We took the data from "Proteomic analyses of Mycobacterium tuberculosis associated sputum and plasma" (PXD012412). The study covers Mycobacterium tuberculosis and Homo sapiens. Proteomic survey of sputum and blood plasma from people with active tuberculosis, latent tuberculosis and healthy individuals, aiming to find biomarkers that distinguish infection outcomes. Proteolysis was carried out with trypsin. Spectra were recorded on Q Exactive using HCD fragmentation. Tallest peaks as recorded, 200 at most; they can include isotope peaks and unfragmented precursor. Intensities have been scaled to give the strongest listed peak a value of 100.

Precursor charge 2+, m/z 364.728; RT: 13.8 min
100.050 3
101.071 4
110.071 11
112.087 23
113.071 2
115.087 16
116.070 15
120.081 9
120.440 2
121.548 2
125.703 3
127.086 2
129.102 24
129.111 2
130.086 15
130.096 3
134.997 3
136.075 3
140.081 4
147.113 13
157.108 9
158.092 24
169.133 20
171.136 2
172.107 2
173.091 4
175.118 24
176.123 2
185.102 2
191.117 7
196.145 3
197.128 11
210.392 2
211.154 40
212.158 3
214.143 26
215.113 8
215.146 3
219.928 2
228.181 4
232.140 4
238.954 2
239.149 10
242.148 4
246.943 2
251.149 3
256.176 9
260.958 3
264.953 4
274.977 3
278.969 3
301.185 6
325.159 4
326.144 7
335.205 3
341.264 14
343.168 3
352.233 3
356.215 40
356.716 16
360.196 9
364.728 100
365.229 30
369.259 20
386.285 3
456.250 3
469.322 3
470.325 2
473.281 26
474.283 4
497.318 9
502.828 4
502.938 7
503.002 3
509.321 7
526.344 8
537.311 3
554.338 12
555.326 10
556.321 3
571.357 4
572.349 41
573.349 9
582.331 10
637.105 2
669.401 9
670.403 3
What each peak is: 175.118 y1 +R | 232.140 y2 +G | 473.281 y5 +VAA | 572.349 y6 +V | 256.176 b2 +RV | 497.318 b5 +VAA | 554.338 b6 +G | 157.108 y1-H2O | 158.092 y1-NH3 | 215.113 y2-NH3 | 456.250 y5-NH3 | 555.326 y6-NH3 | 239.149 b2-NH3 | 537.311 b6-NH3 | 129.111 a1 | 228.181 a2 | 469.322 a5 | 526.344 a6 | 356.215 prec-NH3++ | 364.728 prec++ | 242.148 int. VAA | 112.087 immonium R-NH3 | 176.123 y1 isotope | 356.716 prec-NH3++ isotope | 365.229 prec++ isotope | 474.283 y5 isotope | 573.349 y6 isotope
Sequence: RVVAAGR
Match confidence: moderate, 80%
Runners-up: RGGLLGR [very low, 5%]
More than one sequence is compatible with the scan.